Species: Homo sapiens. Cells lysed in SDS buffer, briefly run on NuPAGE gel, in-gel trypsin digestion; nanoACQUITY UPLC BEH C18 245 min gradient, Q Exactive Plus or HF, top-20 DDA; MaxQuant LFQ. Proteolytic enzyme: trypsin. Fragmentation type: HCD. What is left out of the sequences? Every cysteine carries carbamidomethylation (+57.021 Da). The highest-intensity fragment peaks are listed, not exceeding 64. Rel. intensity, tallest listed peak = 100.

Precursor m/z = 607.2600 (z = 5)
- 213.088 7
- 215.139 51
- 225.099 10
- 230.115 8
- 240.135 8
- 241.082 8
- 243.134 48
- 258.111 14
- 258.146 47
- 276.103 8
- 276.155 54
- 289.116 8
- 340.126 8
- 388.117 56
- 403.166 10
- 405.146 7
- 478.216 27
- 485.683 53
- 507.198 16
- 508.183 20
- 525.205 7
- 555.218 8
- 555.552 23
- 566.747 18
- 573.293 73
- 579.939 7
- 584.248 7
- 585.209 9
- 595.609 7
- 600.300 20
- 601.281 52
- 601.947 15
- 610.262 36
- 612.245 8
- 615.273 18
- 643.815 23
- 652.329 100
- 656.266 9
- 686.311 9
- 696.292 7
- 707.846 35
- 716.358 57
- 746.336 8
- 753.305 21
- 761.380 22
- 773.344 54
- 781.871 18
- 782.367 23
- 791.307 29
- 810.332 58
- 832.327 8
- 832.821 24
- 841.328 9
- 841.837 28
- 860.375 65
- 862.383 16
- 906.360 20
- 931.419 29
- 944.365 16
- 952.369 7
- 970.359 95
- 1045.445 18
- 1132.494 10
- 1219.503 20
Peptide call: QGHSDSHYSSHSSSNTLSSNASSAHSDEK selected as M+1
Estimated probability: 0.85
Matched intensity: 33%
Bonds covered: 12 of 28
Protein: Signal-induced proliferation-associated 1-like protein 1 (SIPA1L1, O43166)
Measured neutral mass: 3031.264 Da (M+1 peak)
Stretches of unproven order: Q1-D5, H7-L17, S26-D27, E28-K29
Marked peaks:
y2 276.155
y4 478.216
y5 615.273
y6 686.311
y7 773.344
y8 860.375
y9 931.419
y10 1045.445
y11 1132.494
y11²⁺ 566.747
y12 1219.503
y12²⁺ 610.262
b5 525.205
b6 612.245
y2-H2O 258.146
b5-H2O 507.198
b5-NH3 508.183
b15-NH3²⁺ 791.307
b16-H2O²⁺ 841.328
b16-NH3²⁺ 841.837
internal-SSN 289.116
internal-HSD 340.126
Further peaks fit a co-eluting peptide: LECGGSAM[Oxidation]EDK/2 at m/z 606.75, with b2 243.134, b3 403.166, y6 696.292, y7 753.305, y8 810.332, y9 970.359